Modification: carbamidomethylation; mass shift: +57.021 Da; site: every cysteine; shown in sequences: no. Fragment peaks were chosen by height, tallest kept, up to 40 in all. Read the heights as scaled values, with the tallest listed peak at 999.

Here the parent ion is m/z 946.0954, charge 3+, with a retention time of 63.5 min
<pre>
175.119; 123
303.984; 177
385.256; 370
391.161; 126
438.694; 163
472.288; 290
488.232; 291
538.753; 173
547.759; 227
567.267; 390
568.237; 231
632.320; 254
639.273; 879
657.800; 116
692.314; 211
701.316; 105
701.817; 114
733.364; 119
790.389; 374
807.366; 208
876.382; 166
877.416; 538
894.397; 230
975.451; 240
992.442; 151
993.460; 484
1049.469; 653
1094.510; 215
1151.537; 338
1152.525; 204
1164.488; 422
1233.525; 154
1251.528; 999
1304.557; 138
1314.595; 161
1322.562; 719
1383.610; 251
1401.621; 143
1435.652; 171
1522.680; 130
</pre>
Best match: HSDVEAPASVTGYSLASDGDSGTCSPLR, 0.99
Modified residues: only the fixed ones | Elemental formula: C116H182N34O47S | Theoretical neutral mass: 2835.2617 Da | Precursor error: +0.9 ppm | Bonds covered: 21 of 27 | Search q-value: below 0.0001 | Protein match: Alpha-adducin (ADD1, A0A3Q1MTX3) | Location: 407-434 | Residues the ladder does not order: H1-E5, P7-A8, P26-L27
Peak labels: 175.119 -> y1, 385.256 -> y3, 472.288 -> y4, 632.320 -> y5, 733.364 -> y6, 790.389 -> y7, 877.416 -> y8, 992.442 -> y9, 1049.469 -> y10, 1164.488 -> y11, 1251.528 -> y12, 1322.562 -> y13, 1435.652 -> y14, 1522.680 -> y15, 568.237 -> b5, 639.273 -> b6, 807.366 -> b8, 894.397 -> b9, 993.460 -> b10, 1094.510 -> b11, 547.759 -> b11^2+, 1151.537 -> b12, 1314.595 -> b13, 657.800 -> b13^2+, 1401.621 -> b14, 701.316 -> b14^2+, 1233.525 -> y12-H2O, 1304.557 -> y13-H2O, 876.382 -> b9-H2O, 438.694 -> b9-H2O^2+, 975.451 -> b10-H2O, 488.232 -> b10-H2O^2+, 538.753 -> b11-H2O^2+, 567.267 -> b12-H2O^2+, 1383.610 -> b14-H2O, 692.314 -> b14-H2O^2+, 701.817 -> b14^2+ 13C

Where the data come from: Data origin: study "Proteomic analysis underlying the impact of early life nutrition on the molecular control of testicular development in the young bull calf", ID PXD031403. The sample was obtained from Bos taurus. Sample conditions: material: testes parenchyma. Proteins were subjected to digestion with trypsin. Fragmentation by HCD; spectra measured on Q Exactive.